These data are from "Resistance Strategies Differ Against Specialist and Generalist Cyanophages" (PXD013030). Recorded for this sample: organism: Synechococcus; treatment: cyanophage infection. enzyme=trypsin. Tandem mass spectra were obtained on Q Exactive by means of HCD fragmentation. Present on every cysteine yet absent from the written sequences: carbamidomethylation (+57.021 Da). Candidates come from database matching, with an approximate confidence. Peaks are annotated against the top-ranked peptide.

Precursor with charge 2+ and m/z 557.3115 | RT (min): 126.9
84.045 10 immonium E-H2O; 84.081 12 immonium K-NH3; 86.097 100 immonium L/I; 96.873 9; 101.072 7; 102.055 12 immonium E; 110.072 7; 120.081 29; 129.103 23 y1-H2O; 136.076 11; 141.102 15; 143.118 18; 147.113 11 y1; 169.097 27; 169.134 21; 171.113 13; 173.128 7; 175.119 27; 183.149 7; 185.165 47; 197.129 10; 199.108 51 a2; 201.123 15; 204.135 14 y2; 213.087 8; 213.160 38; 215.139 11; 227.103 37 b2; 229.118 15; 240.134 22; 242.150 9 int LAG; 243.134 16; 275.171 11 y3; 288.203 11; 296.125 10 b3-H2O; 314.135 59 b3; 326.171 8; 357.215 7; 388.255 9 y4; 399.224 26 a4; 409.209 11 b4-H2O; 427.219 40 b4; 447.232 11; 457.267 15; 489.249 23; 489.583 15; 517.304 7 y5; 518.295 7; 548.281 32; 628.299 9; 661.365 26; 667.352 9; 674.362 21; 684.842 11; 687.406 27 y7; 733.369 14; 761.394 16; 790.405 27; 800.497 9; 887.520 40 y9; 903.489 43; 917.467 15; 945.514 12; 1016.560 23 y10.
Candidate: PESIGIELAGK
Conf.: secure, 99%
Competing matches: -
Mods: none
Formula: C49H84N12O17
Monoisotopic mass: 1112.6077 Da
Precursor error: +0.6 ppm
Cleavages seen: 9 of 10
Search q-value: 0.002
Measured neutral mass: 1112.608 Da